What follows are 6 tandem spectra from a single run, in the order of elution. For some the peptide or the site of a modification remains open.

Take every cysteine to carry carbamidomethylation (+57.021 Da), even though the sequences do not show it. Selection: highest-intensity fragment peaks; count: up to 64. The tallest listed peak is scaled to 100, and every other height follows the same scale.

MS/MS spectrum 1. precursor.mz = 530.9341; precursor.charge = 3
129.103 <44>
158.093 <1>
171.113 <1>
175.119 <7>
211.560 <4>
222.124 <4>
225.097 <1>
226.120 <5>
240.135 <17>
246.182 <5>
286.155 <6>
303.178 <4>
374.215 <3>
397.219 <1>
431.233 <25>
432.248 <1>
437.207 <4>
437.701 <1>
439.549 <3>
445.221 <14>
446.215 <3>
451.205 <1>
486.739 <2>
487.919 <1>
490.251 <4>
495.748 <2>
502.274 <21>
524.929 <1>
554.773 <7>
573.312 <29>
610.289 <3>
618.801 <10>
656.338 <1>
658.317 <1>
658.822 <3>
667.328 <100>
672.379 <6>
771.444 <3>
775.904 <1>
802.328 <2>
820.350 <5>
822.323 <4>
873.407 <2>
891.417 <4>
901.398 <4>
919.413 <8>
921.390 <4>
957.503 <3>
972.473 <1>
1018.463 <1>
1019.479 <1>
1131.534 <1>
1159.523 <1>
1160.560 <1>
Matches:
1. EKPQEGEVVAAGAGAR and a sodium ion in place of a proton (+21.982 Da), position not fixed by the fragments (0.90)
Protein's organism: Brucella abortus
Fragment assignments:
- 175.119: y1+
- 303.178: y3+
- 374.215: y4+
- 431.233: y5+
- 502.274: y6+
- 573.312: y7+
- 672.379: y8+
- 771.444: y9+
- 490.251: y11++
- 554.773: y12++
- 618.801: y13++
- 667.328: y14++
- 445.221: y14+++
- 487.919: y15+++
- 820.350: b7+
- 919.413: b8+
- 1160.560: b11+
- 158.093: y1-NH3+
- 286.155: y3-NH3+
- 610.289: y13-NH3++
- 658.317: y14-H2O++
- 240.135: b2-H2O+
- 802.328: b7-H2O+
- 901.398: b8-H2O+
- 451.205: b8-H2O++
- 891.417: a8+
- 524.929: prec-H2O+++
- 171.113: internal-VA
- 226.120: internal-PQ

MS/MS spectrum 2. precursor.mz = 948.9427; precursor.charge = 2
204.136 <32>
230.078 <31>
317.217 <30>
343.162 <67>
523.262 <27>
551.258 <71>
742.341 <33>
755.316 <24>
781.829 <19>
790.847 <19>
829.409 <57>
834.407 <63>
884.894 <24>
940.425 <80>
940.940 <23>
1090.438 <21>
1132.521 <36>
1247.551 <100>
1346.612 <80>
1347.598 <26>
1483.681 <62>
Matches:
1. NDLAHVDTSDFGNTALGK + a sodium ion in place of a proton (+21.982 Da) (site open) (0.90)
Protein's organism: Brucella abortus
Fragment assignments:
- 204.136: y2+
- 317.217: y3+
- 1132.521: y11+
- 1247.551: y12+
- 1346.612: y13+
- 1483.681: y14+
- 742.341: y14++
- 834.407: y16++
- 230.078: b2+
- 343.162: b3+
- 551.258: b5+
- 1090.438: b10+
- 755.316: b14++
- 790.847: b15++
- 781.829: b15-H2O++
- 523.262: a5+
- 940.425: prec-NH3++

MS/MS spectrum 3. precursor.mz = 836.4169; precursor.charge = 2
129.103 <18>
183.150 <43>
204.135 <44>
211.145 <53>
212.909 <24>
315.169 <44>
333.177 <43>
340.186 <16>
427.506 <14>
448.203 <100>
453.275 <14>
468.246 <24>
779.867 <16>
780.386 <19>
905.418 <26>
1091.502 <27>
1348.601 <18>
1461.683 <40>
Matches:
1. IPLEQWTQEVN(+0.98)EGK (0.99)
Share of listed intensity explained: 90%; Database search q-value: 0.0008; Protein's organism: Brucella abortus
Fragment assignments:
- 204.135: y2+
- 333.177: y3+
- 448.203: y4+
- 905.418: y8+
- 1091.502: y9+
- 1348.601: y11+
- 1461.683: y12+
- 779.867: y13++
- 211.145: b2+
- 453.275: b4+
- 129.103: y1-H2O+
- 315.169: y3-H2O+
- 183.150: a2+
- 340.186: internal-PLE
- 468.246: internal-PLEQ

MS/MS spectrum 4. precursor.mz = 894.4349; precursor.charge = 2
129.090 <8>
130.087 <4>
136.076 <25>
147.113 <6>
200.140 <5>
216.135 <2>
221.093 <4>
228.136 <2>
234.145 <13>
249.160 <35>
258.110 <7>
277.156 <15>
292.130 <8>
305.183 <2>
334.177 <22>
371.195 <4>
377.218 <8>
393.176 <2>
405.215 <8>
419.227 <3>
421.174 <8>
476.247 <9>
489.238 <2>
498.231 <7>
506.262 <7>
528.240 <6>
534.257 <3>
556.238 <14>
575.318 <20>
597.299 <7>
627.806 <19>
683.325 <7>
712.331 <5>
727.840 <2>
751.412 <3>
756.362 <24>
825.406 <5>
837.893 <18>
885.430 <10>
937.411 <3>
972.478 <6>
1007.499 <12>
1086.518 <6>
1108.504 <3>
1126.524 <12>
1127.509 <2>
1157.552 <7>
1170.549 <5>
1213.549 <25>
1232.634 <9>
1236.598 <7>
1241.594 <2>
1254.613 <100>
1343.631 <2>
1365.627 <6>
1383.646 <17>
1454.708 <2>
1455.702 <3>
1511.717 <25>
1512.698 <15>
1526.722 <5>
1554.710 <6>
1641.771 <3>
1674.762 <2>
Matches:
1. LYGAEPANFLDVGGGASK + a sodium ion in place of a proton (+21.982 Da) (site open) (0.90)
Protein's organism: Brucella abortus
Fragment assignments:
- 147.113: y1+
- 234.145: y2+
- 305.183: y3+
- 419.227: y5+
- 476.247: y6+
- 575.318: y7+
- 712.331: y8+
- 825.406: y9+
- 972.478: y10+
- 1086.518: y11+
- 1157.552: y12+
- 1254.613: y13+
- 627.806: y13++
- 1383.646: y14+
- 1454.708: y15+
- 727.840: y15++
- 1511.717: y16+
- 756.362: y16++
- 1674.762: y17+
- 837.893: y17++
- 277.156: b2+
- 334.177: b3+
- 405.215: b4+
- 534.257: b5+
- 1213.549: b11+
- 1554.710: b16+
- 1641.771: b17+
- 130.087: y1-NH3+
- 216.135: y2-H2O+
- 1236.598: y13-H2O+
- 1365.627: y14-H2O+
- 683.325: y14-H2O++
- 249.160: a2+
- 377.218: a4+
- 506.262: a5+
- 1526.722: a16+
- 885.430: prec-H2O++
- 221.093: internal-YG
- 258.110: internal-GAE
- 292.130: internal-YGA
- 421.174: internal-YGAE
- 136.076: imm Y
- 1455.702: y15+ iso1

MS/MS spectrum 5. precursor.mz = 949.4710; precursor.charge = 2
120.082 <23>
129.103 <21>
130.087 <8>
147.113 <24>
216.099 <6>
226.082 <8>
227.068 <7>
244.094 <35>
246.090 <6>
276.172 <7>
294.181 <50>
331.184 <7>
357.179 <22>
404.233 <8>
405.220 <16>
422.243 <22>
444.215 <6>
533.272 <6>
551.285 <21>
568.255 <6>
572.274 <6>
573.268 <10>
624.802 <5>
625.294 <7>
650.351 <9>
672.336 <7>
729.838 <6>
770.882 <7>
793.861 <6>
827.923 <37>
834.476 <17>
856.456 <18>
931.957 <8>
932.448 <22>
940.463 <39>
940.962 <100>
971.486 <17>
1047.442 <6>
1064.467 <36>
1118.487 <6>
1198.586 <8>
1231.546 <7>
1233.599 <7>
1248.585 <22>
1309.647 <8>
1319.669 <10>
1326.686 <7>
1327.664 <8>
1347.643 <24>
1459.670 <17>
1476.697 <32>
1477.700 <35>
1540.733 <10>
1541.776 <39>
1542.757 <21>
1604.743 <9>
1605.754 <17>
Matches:
1. QDISQQQVDALVEQFK plus a sodium ion in place of a proton (+21.982 Da), site not determined (0.90)
Protein's organism: Brucella abortus
Fragment assignments:
- 147.113: y1+
- 294.181: y2+
- 422.243: y3+
- 551.285: y4+
- 650.351: y5+
- 834.476: y7+
- 971.486: y8+
- 1326.686: y11+
- 1541.776: y13+
- 827.923: y14++
- 244.094: b2+
- 357.179: b3+
- 444.215: b4+
- 572.274: b5+
- 1064.467: b9+
- 1248.585: b11+
- 1347.643: b12+
- 1476.697: b13+
- 1604.743: b14+
- 129.103: y1-H2O+
- 130.087: y1-NH3+
- 276.172: y2-H2O+
- 404.233: y3-H2O+
- 405.220: y3-NH3+
- 533.272: y4-H2O+
- 1309.647: y11-NH3+
- 226.082: b2-H2O+
- 227.068: b2-NH3+
- 1047.442: b9-NH3+
- 1118.487: b10-NH3+
- 1231.546: b11-NH3+
- 1459.670: b13-NH3+
- 216.099: a2+
- 1319.669: a12+
- 940.463: prec-H2O++
- 940.962: prec-NH3++
- 120.082: imm F
- 1477.700: b13+ iso1

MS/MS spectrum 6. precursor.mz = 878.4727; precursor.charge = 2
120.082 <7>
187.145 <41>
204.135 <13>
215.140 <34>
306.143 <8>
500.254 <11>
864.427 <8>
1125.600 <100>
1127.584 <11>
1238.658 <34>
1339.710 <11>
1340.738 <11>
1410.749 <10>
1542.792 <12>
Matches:
1. TLMATLPVYLNALEGK plus a sodium ion in place of a proton (+21.982 Da), site not determined (0.40)
Fragment assignments:
- 204.135: y2+
- 1125.600: y10+
- 1238.658: y11+
- 1339.710: y12+
- 1410.749: y13+
- 215.140: b2+
- 500.254: b5-H2O+
- 187.145: a2+

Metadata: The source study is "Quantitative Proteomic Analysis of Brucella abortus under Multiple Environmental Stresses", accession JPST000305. The sample was obtained from Brucella abortus. Brucella abortus was exposed for 3 h to seven single stresses (serum, nutrient starvation, acid/heat/salt/osmotic, peroxide/nitric oxide, oxygen deficiency, iron limitation, polymyxin B) and a combined multi-stress, then compared with a control grown in tryptic soy broth. Label-free proteomics quantified the proteome changes, with two biological and two technical replicates per condition. Cells were washed, sonicated in lysis buffer, then proteins were reduced, alkylated and trypsin-digested in solution. Nano-LC C18, 195 min gradient, Q Exactive HF, data-dependent top-15 HCD, label-free quantification with Proteome Discoverer/SEQUEST. Sample conditions: strain: 104-M; material: cells. Enzyme: trypsin.